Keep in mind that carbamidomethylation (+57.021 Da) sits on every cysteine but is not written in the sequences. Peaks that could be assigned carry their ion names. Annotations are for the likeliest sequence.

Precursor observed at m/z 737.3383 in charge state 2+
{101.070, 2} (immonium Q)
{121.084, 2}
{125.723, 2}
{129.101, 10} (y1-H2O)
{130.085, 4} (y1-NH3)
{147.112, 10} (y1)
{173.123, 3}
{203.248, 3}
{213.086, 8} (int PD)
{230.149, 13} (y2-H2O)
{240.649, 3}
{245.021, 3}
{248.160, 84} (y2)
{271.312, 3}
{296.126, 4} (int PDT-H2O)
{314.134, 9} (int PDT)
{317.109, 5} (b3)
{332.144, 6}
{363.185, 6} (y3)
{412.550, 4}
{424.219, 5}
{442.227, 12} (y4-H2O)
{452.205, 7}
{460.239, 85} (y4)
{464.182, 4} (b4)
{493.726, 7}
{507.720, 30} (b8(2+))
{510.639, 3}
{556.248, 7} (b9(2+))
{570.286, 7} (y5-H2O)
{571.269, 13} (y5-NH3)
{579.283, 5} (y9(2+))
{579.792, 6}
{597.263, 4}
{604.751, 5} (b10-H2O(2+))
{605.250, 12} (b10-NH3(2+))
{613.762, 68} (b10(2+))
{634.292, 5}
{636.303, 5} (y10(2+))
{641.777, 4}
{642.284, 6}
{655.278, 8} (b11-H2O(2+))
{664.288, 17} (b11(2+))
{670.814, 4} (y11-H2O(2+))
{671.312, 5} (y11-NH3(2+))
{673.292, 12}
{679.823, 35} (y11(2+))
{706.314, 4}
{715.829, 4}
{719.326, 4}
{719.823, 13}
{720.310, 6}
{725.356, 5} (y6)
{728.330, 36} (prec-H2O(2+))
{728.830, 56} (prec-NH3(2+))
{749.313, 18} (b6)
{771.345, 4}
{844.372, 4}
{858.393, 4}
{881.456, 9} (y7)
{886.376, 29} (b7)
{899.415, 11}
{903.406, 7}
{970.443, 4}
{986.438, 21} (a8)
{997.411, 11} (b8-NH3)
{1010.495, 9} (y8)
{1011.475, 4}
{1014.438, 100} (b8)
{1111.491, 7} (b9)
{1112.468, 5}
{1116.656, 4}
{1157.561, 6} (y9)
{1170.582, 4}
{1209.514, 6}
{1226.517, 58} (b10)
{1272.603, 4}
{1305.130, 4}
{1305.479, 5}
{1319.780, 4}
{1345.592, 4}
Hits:
1) DSNFERHQPDTK (prob. 99%)
Mods: none; Formula: C61H92N20O23; Calculated monoisotopic mass: 1472.6644 Da; Order not fixed by the main ion series: none

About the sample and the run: Acquired with HCD fragmentation. Sample: chemically synthesised peptides.